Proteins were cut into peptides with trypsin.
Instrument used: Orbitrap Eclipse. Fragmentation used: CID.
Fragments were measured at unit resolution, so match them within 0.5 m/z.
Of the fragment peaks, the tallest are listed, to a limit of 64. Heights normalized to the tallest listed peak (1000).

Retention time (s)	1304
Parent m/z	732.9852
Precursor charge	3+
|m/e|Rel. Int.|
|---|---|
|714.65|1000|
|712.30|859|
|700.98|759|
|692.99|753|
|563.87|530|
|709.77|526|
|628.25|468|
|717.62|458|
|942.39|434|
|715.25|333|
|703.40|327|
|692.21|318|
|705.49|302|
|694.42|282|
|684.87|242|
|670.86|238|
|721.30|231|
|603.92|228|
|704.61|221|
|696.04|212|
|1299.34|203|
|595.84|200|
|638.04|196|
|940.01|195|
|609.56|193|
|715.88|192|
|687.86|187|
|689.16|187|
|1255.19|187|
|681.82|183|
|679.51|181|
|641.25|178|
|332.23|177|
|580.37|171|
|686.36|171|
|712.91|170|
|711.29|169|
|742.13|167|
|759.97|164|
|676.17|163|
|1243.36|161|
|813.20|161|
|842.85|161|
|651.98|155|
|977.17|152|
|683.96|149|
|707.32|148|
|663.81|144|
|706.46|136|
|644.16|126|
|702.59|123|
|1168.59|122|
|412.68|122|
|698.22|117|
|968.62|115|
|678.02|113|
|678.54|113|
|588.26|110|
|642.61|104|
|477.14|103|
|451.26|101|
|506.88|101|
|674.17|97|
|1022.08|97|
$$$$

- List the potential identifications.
  QDPGDNWEEGGGGGGGM(ox)EK(tmtpro)
Assignment confidence: firm
Close rivals: none close

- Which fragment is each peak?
  * 451.26 = y1
* 580.37 = y2
* 506.88 = y8 2+
* 563.87 = y10 2+
* 628.25 = y11 2+
* 692.99 = y12 2+
* 842.85 = y14 2+
* 813.20 = b7
* 942.39 = b8
* 1299.34 = b13
* 707.32 = b15 2+
* 641.25 = b13-H2O 2+

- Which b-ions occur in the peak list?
  b7, b8, b13 and b15.

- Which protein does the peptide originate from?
  Protein CDV3 homolog (CDV3, Q9UKY7), residues 118 to 136.

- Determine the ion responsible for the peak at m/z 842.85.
  m/z 842.85 is assigned as y14 2+, that is, the last 14 residues (NWEEGGGGGGGMEK), charge 2+.